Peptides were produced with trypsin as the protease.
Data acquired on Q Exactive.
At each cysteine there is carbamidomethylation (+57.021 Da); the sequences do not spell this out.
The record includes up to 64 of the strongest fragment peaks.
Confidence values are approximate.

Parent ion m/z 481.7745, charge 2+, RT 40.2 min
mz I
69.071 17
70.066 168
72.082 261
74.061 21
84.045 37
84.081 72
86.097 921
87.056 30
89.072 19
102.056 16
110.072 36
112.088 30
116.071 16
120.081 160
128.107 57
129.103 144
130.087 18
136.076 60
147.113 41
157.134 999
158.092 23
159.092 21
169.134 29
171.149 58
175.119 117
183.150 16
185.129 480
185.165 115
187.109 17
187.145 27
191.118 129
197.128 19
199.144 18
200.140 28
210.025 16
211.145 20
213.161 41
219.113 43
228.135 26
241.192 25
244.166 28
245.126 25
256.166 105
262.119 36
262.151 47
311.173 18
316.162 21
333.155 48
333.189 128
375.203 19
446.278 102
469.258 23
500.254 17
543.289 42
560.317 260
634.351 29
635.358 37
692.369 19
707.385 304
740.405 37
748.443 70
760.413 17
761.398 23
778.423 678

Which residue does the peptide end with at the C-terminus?
Arginine, written R.

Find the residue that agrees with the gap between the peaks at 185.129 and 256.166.
The gap is 71.037, which matches alanine (A), residue mass 71.037.

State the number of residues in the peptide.
Length: 9 residues.

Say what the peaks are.
175.119 [y1] | 262.151 [y2] | 333.189 [y3] | 560.317 [y5] | 707.385 [y6] | 778.423 [y7] | 185.129 [b2] | 256.166 [b3] | 158.092 [y1-NH3] | 245.126 [y2-NH3] | 316.162 [y3-NH3] | 543.289 [y5-NH3] | 760.413 [y7-H2O] | 761.398 [y7-NH3] | 500.254 [b5-NH3] | 157.134 [a2] | 191.118 [internal AF-CO] | 200.140 [internal NL-CO] | 219.113 [internal AF] | 228.135 [internal NL] | 262.119 [internal FN] | 333.155 [internal AFN] | 375.203 [internal FNL] | 86.097 [immonium L/I] | 87.056 [immonium N] | 112.088 [immonium R-NH3] | 120.081 [immonium F]

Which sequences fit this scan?
1) AIAFNLASR (prob. 0.99)

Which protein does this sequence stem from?
Uncharacterized protein (MDCFG202_LOCUS218648, A0A9N8WRY1, Gibberella zeae), residues 26 to 34; the same sequence is also encoded elsewhere (other genes: 1).

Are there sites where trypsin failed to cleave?
No site was missed.

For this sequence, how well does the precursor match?
Error -0.1 ppm vs. calculated m/z 481.7745.

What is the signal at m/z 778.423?
Peak m/z 778.423 -> y7: the last 7 residues (AFNLASR), charge 1+.